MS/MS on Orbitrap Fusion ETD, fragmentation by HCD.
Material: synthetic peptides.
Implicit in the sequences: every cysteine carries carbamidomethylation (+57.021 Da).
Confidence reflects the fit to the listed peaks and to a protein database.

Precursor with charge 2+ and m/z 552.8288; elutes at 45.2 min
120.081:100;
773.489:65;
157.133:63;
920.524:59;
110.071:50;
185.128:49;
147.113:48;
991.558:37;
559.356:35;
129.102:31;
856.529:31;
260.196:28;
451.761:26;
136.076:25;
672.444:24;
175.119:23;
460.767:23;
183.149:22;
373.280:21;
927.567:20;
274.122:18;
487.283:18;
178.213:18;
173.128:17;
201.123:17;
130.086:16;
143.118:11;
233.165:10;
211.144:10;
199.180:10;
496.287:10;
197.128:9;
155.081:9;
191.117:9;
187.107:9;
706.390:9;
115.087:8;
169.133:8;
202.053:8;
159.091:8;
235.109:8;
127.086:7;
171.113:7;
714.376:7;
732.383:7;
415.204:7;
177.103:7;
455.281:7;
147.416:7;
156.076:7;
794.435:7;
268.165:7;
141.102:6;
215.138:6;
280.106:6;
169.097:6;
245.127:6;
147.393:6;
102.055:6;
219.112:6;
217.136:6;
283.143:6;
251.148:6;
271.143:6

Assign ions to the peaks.
y1-H2O (129.102) | y1-NH3 (130.086) | y1 (147.113) | a2 (157.133) | W immonium (159.091) | b2 (185.128) | int(TI-H2O) (197.128) | int(TI) (215.138) | y2 (260.196) | b3-CH4SO (268.165) | y3 (373.280) | b4-H2O (415.204) | y7-H2O 2+ (451.761) | y7 2+ (460.767) | y8-H2O 2+ (487.283) | y8 2+ (496.287) | y4 (559.356) | y5 (672.444) | b6 (732.383) | y6 (773.489) | y7-CH4SO (856.529) | y7 (920.524) | y8-CH4SO (927.567) | y8 (991.558)

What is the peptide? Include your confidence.
LAM[Oxidation]TIWILK (99%)

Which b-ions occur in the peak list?
b2 and b6.